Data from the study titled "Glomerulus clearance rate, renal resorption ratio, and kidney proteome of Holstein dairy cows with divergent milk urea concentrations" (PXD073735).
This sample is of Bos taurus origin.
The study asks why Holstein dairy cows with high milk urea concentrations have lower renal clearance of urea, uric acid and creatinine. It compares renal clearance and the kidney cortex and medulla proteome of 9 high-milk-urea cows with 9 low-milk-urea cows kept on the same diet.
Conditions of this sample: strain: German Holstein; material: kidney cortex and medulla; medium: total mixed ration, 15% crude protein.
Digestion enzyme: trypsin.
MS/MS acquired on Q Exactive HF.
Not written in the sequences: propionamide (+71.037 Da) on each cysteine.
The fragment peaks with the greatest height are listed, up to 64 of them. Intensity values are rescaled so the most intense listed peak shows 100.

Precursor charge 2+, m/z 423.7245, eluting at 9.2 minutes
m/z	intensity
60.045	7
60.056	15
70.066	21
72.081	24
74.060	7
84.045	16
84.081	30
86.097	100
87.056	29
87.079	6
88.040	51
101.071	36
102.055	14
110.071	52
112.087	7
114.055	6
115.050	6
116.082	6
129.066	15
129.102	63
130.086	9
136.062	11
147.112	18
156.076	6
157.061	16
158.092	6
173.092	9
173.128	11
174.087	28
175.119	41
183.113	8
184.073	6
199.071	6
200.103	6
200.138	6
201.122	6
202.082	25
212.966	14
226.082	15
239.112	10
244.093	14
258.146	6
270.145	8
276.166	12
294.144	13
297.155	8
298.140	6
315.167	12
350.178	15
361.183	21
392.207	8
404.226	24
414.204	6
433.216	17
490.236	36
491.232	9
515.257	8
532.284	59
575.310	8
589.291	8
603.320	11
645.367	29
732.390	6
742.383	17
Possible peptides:
1) NSLQQTR [99%]
Formula: C33H59N13O13; Error: -1.3 ppm; Intensity explained: 41%; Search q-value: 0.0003; From protein: Oxysterol-binding protein (OSBPL1A, A0A3Q1MG93); Residues: 316-322; Measured neutral mass: 845.434 Da
Ion assignments: 175.12 is y1, 276.17 is y2, 404.23 is y3, 532.28 is y4, 645.37 is y5, 202.08 is b2, 315.17 is b3, 158.09 is y1-NH3, 515.26 is y4-NH3, 184.07 is b2-H2O, 297.16 is b3-H2O, 298.14 is b3-NH3, 87.06 is a1, 174.09 is a2, 60.05 is imm(S), 74.06 is imm(T), 84.05 is imm(Q-NH3), 86.10 is imm(L/I), 101.07 is imm(Q), 112.09 is imm(R-NH3)